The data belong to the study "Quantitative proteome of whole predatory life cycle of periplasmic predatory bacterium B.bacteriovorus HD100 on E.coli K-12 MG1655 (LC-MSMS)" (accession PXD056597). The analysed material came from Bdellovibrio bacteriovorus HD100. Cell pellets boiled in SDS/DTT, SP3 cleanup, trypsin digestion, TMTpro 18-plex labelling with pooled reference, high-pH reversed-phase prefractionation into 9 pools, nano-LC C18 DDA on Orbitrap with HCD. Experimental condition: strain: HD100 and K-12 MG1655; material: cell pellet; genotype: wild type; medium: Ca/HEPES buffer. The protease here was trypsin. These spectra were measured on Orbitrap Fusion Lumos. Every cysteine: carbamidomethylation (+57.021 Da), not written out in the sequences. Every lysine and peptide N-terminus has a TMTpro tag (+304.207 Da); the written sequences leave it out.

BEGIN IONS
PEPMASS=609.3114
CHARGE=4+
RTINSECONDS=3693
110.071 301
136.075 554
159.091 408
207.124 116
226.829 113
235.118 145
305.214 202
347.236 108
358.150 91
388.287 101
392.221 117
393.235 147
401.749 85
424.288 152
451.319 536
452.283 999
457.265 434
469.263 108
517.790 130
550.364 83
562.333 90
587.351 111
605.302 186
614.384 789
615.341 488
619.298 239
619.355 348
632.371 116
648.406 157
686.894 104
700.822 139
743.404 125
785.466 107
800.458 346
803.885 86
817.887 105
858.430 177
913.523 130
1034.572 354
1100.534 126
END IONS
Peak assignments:
  110.071 imm H
  136.075 imm Y
  159.091 imm W
  207.124 PH-CO internal
  235.118 PH internal
  305.214 intact tag
  358.150 GHY internal
  392.221 y3-NH3++
  424.288 a1
  451.319 y1
  452.283 b1
  469.263 y4++
  517.790 y5++
  587.351 a2
  614.384 y2
  615.341 b2
  619.298 b8++
  743.404 b3
  800.458 y3
  817.887 b11++
  858.430 b4
  1034.572 y5
  1100.534 b7
Likeliest peptide: FYQDGQGHYPHWYK (confidence 99%)
PTMs: only the fixed ones; Calculated monoisotopic mass: 2433.2151 Da; Intensity explained: 73%; Bonds covered: 11 of 13; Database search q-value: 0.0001; Protein match: YkuD domain-containing protein (Bd1176, Q6MNR2); Protein positions: 201-214; Organism: Bdellovibrio bacteriovorus; Observed mass: 2433.216 Da